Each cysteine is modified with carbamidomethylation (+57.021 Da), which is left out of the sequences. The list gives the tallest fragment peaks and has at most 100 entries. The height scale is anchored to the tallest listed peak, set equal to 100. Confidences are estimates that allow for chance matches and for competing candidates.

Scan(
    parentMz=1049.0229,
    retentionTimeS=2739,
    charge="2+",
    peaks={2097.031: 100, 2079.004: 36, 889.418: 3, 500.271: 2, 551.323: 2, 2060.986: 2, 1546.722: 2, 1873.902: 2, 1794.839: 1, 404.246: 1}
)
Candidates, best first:
- QPTEEEVRDMLFAFTVGK (60%)
Marked peaks:
y4 404.246
y5 551.323
b15-NH3^2+ 889.418
b13 1546.722
b15 1794.839
prec 2097.031

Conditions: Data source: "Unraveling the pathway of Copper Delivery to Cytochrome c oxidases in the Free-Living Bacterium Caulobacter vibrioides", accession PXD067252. Biological source: Caulobacter vibrioides NA1000. Sample conditions: strain: NA1000; material: whole cells. Proteins were proteolysed with trypsin. Which instrument? timsTOF Pro.